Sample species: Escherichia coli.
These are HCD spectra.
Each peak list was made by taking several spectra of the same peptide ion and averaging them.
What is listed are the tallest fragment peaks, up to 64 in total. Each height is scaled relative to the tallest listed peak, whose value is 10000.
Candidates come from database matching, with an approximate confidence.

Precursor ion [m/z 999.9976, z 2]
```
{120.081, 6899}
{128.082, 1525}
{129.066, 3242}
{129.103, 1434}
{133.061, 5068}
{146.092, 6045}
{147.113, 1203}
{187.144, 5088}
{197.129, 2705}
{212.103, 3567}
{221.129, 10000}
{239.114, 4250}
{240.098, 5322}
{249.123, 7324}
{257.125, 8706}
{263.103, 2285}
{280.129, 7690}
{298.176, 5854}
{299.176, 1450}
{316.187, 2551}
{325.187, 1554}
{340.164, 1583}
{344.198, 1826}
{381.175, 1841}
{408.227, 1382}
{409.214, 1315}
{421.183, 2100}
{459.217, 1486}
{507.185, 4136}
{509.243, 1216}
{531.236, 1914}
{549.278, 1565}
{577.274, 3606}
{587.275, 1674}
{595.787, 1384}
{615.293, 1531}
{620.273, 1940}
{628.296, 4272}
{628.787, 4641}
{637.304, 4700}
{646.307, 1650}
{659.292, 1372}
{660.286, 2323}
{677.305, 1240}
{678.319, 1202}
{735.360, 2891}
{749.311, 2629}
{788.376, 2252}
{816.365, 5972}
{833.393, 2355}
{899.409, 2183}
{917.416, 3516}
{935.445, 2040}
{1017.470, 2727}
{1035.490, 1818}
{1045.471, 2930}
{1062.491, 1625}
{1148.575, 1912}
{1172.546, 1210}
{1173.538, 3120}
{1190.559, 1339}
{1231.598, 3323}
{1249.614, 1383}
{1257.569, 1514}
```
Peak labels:
- y1 +N, 133.061
- y2 +F, 280.129
- y3 +T, 381.175
- b2 +QQ, 257.125
- b6, 677.305
- b8 +GV, 833.393
- b10 +TQ, 1062.491
- b11 +Q, 1190.559
- b11(2+), 595.787
- b12(2+) +T, 646.307
- y2-NH3, 263.103
- b2-H2O, 239.114
- b2-NH3, 240.098
- b5-NH3, 531.236
- b6-H2O, 659.292
- b6-NH3, 660.286
- b8-NH3, 816.365
- b9-NH3, 917.416
- b9-NH3(2+), 459.217
- b10-NH3, 1045.471
- b11-H2O, 1172.546
- b11-NH3, 1173.538
- b11-NH3(2+), 587.275
- b12-H2O(2+), 637.304
- internal TF-CO, 221.129
- internal TF, 249.123
- internal TLT-H2O, 298.176
- internal TLT, 316.187
- internal PGHE, 421.183
- internal PGHEGV, 577.274
- Imm-F, 120.081
- internal TLT-H2O+i, 299.176
Suggested sequence: QQPGHEGVTQQTLTLTFN
Confidence in the match: high
Formula: C86H135N25O30 | Monoisotopic mass: 1997.9807 Da | Matched intensity: 60% | Bonds covered: 9 of 17 | Source protein: Outer membrane protein assembly factor BamE (bamE, P0A937) | Protein positions: 79-96 | Protein's organism: Escherichia coli | Residues the ladder does not order: P3-E6, G7-V8, T9-Q10, L13-L15